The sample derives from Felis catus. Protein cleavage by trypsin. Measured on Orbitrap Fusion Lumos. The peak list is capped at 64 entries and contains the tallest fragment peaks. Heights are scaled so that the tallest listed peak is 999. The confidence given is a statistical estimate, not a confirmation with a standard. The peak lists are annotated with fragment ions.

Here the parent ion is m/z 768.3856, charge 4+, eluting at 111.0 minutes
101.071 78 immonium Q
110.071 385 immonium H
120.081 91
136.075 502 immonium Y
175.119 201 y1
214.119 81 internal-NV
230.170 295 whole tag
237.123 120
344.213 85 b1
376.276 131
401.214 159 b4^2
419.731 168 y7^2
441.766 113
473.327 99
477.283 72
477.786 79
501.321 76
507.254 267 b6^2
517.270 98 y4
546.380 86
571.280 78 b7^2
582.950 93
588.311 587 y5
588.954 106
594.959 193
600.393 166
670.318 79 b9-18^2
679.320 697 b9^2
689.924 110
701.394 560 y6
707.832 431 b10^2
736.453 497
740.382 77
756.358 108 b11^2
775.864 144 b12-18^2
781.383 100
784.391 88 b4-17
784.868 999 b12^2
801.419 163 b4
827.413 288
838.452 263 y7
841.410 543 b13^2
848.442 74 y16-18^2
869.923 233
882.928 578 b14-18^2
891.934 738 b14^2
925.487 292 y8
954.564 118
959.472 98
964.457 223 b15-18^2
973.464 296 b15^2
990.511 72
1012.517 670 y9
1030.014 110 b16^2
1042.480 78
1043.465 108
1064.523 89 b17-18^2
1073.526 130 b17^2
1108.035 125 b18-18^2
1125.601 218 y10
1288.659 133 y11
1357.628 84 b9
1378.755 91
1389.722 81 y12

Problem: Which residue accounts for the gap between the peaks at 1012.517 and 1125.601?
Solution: Gap: 113.084 | Match: leucine or isoleucine (L/I) | Residue mass: 113.084

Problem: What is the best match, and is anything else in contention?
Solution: (tmt)-NWRDPDQTDGPGLTYLSSHIANVER [0.99]

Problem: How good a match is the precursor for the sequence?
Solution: Compared with the calculated m/z (768.3850), the error amounts to +0.8 ppm.

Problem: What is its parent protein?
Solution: Gelsolin (GSN, A0ABI7X3H6), residues 404 to 428.

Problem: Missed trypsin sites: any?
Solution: 1, C-terminal to R3.

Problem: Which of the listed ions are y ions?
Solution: y1, y4, y5, y6, y7, y8, y9, y10, y11 and y12.